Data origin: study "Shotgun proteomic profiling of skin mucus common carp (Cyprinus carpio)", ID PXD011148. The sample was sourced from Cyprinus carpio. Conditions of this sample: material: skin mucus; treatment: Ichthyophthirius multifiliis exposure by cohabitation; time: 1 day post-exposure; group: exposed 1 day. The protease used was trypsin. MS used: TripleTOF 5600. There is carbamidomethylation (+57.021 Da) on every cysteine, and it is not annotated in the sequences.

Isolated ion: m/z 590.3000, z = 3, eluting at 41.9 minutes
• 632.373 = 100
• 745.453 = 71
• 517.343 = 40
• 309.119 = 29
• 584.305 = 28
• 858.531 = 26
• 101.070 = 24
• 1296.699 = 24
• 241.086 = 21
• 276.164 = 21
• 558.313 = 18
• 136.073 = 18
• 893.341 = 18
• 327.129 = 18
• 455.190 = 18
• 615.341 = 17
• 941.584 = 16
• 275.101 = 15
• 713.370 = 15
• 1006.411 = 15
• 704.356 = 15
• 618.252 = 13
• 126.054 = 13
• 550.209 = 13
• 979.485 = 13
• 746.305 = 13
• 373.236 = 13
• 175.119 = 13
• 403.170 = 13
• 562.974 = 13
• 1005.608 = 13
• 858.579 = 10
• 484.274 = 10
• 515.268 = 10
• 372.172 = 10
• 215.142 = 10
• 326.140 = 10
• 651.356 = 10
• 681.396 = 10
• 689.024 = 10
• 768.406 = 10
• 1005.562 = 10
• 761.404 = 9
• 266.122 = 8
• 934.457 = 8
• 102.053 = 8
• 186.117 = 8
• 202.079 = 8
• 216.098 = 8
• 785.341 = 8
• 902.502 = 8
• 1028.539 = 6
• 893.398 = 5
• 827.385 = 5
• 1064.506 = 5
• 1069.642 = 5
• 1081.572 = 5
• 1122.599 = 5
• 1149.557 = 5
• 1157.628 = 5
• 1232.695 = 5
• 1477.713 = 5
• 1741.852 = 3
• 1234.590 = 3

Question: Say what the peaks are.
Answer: y1 +R 175.119, y2 +T 276.164, y4 +IK 517.343, y5 +D 632.373, y6 +L 745.453, y6^2 373.236, y7 +L 858.531, y8 +M(+15.99) 1005.562, y10 +YQ 1296.699, y11^2 +E 713.370, b2 +QS 216.098, y5-NH3 615.341, y9-H2O^2 558.313, y10-CH4SO 1232.695, y11-H2O^2 704.356, y12-H2O^2 768.406, b3-H2O 326.140, b3-NH3 327.129, b4-H2O 455.190, b5-H2O 618.252, b6-H2O 746.305, b7-H2O 893.341, b8-H2O 1006.411, a1 101.070, parent-H2O^3 584.305

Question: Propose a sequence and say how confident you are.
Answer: QSQEYQM(+15.99)LLDIKTR
Certainty: very strong

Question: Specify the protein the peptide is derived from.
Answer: Keratin, type I cytoskeletal 13-like (LOC109106327, A0A8C2KHW3), residues 393 to 406; number of other genes with the same peptide: 5.

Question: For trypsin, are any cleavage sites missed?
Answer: 1 missed: after K12.

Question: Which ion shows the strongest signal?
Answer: The peak at m/z 632.373 is the ion y5, which here means the last 5 residues (DIKTR), charge 1+.